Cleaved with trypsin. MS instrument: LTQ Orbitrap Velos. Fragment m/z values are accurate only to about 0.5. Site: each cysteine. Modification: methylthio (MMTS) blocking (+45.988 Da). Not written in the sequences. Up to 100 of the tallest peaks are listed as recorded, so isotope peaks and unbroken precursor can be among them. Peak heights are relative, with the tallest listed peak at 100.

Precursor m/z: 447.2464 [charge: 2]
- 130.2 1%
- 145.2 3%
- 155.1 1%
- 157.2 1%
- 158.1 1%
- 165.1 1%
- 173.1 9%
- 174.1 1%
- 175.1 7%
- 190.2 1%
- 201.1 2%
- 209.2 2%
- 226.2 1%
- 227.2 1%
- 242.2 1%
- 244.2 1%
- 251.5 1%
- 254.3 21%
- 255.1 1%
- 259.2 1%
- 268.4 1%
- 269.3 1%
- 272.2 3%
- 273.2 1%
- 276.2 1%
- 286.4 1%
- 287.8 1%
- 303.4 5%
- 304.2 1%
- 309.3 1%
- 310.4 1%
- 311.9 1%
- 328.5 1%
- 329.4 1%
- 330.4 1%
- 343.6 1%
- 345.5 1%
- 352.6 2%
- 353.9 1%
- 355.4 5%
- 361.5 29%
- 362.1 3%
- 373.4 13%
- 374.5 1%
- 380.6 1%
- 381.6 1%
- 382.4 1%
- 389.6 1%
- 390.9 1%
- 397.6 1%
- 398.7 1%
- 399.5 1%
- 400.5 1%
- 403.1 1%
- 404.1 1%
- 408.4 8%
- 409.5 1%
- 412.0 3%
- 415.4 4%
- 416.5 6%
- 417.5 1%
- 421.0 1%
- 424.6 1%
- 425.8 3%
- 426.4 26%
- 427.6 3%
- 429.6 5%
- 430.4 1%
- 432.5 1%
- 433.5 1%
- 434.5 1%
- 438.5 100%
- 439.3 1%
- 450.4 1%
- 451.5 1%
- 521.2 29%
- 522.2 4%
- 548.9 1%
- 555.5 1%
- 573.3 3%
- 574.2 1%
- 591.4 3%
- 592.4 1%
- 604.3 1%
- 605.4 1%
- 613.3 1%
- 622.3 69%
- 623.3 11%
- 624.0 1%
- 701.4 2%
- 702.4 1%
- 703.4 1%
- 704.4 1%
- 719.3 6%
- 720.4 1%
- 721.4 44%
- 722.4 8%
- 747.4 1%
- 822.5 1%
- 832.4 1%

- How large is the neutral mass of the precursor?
  By the relation M = (m/z − 1.00728) × 2, M is 892.478 Da.

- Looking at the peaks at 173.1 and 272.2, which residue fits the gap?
  The interval measures 99.1 and matches valine (V), residue mass 99.1.

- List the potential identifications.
  - ATVTAFQR, secure, 99%

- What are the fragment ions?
  438.5: prec-H2O++ | 622.3: y_5 | 721.4: y_6 | 361.5: y_6++ | 521.2: y_4 | 254.3: b_3-H2O | 623.3: y_5 iso1 | 173.1: b_2 | 722.4: y_6 iso1 | 175.1: y_1 | 719.3: b_7 | 522.2: y_4 iso1 | 591.4: b_6 | 573.3: b_6-H2O | 272.2: b_3 | 145.2: a_2 | 701.4: b_7-H2O | 720.4: b_7 iso1 | 592.4: b_6 iso1 | 574.2: b_6-H2O iso1

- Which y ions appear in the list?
  y1, y4, y5 and y6.

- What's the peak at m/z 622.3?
  The peak at m/z 622.3 comes from y_5, that is, the last 5 residues (TAFQR), charge 1+.

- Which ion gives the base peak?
  That peak, m/z 438.5, is prec-H2O++: the whole peptide after loss of water.

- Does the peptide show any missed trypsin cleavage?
  Missed cleavages: none.